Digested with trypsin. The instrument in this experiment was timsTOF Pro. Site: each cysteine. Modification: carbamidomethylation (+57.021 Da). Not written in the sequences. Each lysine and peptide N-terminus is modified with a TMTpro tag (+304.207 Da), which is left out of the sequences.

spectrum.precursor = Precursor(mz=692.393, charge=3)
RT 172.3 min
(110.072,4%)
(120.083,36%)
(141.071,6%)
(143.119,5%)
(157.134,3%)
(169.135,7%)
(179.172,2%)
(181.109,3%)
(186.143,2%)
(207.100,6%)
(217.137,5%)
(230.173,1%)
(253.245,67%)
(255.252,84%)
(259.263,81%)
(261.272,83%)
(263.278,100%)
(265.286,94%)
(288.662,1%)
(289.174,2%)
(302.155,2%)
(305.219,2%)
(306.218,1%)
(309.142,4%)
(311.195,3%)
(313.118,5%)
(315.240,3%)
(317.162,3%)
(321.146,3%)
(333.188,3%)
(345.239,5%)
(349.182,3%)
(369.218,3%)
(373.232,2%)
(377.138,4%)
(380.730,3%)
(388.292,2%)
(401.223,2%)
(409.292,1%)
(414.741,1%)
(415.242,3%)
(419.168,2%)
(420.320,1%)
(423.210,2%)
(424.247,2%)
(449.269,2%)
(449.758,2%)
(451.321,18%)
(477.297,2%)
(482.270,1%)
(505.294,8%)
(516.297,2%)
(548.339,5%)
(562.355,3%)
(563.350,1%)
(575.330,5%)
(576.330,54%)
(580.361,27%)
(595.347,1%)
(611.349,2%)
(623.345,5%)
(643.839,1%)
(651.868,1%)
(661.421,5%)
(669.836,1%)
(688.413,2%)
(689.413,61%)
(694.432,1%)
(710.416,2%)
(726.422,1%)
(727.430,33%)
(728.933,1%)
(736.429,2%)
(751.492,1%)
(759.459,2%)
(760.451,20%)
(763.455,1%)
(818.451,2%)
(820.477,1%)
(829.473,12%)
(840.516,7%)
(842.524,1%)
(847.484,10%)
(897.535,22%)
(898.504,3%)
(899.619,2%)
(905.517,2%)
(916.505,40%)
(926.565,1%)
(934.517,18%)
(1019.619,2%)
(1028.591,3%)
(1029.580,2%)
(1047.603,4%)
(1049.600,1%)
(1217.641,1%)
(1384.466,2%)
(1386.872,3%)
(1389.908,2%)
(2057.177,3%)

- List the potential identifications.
  AEALASSLMGLFEK
ID confidence: 99%

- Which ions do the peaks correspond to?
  [(689.413, "b4"), (576.330, "b3"), (916.505, "b7-H2O"), (120.083, "immonium F"), (727.430, "y3"), (580.361, "y2"), (897.535, "y5"), (760.451, "b5"), (451.321, "y1"), (934.517, "b7"), (829.473, "b6-H2O"), (847.484, "b6"), (505.294, "b2"), (840.516, "y4"), (548.339, "a3"), (661.421, "a4"), (1047.603, "b8"), (562.355, "y2-H2O"), (1029.580, "b8-H2O"), (302.155, "int(LMG)"), (477.297, "a2"), (449.269, "y5^2"), (1217.641, "b10-H2O")]

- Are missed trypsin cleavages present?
  No.

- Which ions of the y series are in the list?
  y1, y2, y3, y4 and y5.